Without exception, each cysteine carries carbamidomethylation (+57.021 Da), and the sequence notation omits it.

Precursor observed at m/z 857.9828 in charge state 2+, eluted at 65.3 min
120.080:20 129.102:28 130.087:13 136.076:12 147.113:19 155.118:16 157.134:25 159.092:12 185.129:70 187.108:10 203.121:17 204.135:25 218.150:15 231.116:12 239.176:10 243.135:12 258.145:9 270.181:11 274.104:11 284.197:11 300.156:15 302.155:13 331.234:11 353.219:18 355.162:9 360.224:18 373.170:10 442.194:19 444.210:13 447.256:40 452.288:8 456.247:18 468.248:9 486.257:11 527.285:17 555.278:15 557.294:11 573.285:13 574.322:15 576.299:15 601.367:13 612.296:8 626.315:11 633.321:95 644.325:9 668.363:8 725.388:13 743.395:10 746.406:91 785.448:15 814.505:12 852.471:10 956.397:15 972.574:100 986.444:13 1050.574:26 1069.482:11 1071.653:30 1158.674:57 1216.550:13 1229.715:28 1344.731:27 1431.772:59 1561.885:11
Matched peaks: 147.113: y1, 204.135: y2, 360.224: y4, 447.256: y5, 576.299: y6, 633.321: y7, 746.406: y8, 972.574: y10, 1158.674: y12, 1229.715: y13, 1344.731: y14, 1431.772: y15, 185.129: b2, 284.197: b3, 486.257: b5, 557.294: b6, 644.325: b7, 743.395: b8, 129.102: y1-H2O, 130.087: y1-NH3, 187.108: y2-NH3, 353.219: b4-H2O, 468.248: b5-H2O, 626.315: b7-H2O, 725.388: b8-H2O, 157.134: a2, 258.145: int AVS, 274.104: int SDA, 300.156: int LGE, 373.170: int AVSD
Suggested sequence: IAVSDASVLILGESGVGK, probability 0.99
Explained intensity: 65%
Backbone bonds with an ion: 14 of 17
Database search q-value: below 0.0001
Source protein: GAF domain-containing protein (FUT82_07225, A0A0B7GTQ0)
Location: 212-229

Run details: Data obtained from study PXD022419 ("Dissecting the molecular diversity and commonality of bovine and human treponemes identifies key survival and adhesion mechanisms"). Experimental condition: organism: Treponema phagedenis; material: cell pellet. The digest was prepared with trypsin. Measured on Q Exactive.